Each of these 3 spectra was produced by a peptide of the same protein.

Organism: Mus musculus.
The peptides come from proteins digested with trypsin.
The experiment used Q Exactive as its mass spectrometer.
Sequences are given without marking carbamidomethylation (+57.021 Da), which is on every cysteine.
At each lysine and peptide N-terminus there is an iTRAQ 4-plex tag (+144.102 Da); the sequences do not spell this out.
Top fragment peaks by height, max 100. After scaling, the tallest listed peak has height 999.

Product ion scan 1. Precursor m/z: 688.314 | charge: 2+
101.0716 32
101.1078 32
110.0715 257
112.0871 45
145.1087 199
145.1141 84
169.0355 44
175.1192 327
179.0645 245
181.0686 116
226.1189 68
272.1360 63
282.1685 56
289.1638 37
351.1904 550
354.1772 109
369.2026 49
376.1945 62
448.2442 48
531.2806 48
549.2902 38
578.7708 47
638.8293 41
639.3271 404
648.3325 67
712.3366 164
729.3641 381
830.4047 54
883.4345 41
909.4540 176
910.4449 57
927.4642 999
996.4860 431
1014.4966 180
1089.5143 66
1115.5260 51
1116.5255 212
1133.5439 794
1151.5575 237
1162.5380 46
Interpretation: HS(ph)PTPQQSNR (confidence 0.98)
Ions assigned:
- 927.4642: y8
- 351.1904: b2-H3PO4
- 996.4860: y9-H3PO4
- 639.3271: parent-H3PO4++
- 729.3641: y6
- 175.1192: y1
- 110.0715: imm H
- 145.1087: whole tag
- 909.4540: y8-H2O
- 712.3366: y6-NH3
- 354.1772: internal-PQQ
- 226.1189: internal-PQ
- 272.1360: y2-NH3
- 376.1945: y3
- 910.4449: y8-NH3
- 282.1685: b1
- 830.4047: y7
- 448.2442: b3-H3PO4
- 112.0871: imm R-NH3
- 549.2902: b4-H3PO4
- 289.1638: y2
- 101.0716: imm Q

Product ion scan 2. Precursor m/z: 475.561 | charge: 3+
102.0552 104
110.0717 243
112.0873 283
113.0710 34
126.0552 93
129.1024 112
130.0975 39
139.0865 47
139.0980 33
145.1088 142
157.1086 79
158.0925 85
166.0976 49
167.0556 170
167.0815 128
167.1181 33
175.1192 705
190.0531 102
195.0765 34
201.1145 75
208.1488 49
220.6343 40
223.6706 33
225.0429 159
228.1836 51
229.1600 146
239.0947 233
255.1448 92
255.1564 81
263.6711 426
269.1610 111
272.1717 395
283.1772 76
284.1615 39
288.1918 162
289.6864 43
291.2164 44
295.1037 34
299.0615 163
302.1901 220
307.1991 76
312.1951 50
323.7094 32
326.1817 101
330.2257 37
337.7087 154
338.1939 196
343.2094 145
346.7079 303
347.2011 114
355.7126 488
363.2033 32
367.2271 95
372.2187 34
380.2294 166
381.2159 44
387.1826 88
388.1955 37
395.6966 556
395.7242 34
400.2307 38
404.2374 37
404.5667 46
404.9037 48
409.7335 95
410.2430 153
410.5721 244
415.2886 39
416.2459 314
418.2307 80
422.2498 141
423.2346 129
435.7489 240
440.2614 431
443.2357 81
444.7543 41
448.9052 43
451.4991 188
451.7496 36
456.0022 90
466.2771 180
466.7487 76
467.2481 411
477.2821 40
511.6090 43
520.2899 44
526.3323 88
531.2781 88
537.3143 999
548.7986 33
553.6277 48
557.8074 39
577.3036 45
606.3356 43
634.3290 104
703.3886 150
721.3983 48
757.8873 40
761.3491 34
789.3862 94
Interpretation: RRS(ph)PS(ph)PPPAR (confidence 0.99)
Ions assigned:
- 537.3143: y5
- 175.1192: y1
- 395.6966: b5-H3PO4++
- 440.2614: y4
- 263.6711: b3-H3PO4++
- 112.0873: imm R-NH3
- 703.3886: y7-H3PO4
- 229.1600: b2++
- 343.2094: y3
- 145.1088: whole tag
- 422.2498: y4-H2O
- 423.2346: y4-NH3
- 269.1610: y5++
- 326.1817: y3-NH3
- 526.3323: b3-H3PO4
- 158.0925: y1-NH3
- 157.1086: y1-H2O
- 312.1951: b4-H3PO4++
- 520.2899: y5-NH3
- 606.3356: y6-H3PO4
- 220.6343: y4++
- 363.2033: internal-PPPA

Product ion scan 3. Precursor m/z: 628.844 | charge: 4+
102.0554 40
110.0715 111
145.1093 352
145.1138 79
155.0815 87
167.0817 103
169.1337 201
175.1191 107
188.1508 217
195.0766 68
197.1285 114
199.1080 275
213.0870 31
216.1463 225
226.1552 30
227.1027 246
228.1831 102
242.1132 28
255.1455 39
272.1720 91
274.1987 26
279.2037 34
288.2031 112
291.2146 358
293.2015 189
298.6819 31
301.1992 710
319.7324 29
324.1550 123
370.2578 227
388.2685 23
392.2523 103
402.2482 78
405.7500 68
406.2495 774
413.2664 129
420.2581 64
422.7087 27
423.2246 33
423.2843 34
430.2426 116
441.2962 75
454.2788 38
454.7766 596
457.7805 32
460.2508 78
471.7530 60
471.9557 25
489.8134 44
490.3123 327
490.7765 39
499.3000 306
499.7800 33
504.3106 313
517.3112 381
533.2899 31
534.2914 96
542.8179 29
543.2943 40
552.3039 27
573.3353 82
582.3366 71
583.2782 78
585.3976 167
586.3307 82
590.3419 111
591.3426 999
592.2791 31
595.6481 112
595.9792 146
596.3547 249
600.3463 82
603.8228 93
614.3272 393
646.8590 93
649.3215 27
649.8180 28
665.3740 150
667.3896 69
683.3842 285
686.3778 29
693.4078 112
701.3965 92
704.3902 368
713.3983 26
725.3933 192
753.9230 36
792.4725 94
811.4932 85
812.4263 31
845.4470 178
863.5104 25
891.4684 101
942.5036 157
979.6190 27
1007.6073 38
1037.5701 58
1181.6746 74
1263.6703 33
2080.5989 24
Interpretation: APKPEPVPEPKEPS(ph)PEK (confidence 0.99)
Ions assigned:
- 591.3426: y8-H3PO4++
- 406.2495: b5++
- 454.7766: b6++
- 517.3112: y3
- 704.3902: y10-H3PO4++
- 291.2146: y1
- 145.1093: whole tag
- 504.3106: b7++
- 499.3000: y3-H2O
- 683.3842: y5-H3PO4
- 199.1080: internal-PE-CO
- 596.3547: internal-PKPE
- 227.1027: internal-PE
- 370.2578: internal-PK
- 216.1463: b1
- 188.1508: a1
- 169.1337: internal-PV-CO
- 725.3933: internal-PEPKE
- 293.2015: b3++
- 585.3976: b3
- 324.1550: internal-PEP
- 197.1285: internal-PV
- 693.4078: internal-PKPEP
- 792.4725: internal-PKPEPV
- 811.4932: b5
- 586.3307: y4-H3PO4
- 402.2482: y2-H2O
- 1181.6746: y8-H3PO4
- 420.2581: y2
- 102.0554: imm E
- 1007.6073: b7
- 753.9230: y11-H3PO4++
- 423.2246: internal-PEPV
- 812.4263: y6-H3PO4
- 542.8179: y7-H3PO4++
- 979.6190: a7
- 649.3215: internal-PEPVPE

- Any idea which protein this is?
  Serine/arginine repetitive matrix protein 1 (Srrm1, Q52KI8).

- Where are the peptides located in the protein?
  APKPEPVPEPKEPSPEK (247-263), HSPTPQQSNR (411-420), RRSPSPPPAR (559-568).

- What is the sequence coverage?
  37 of 946 residues, which is 4%.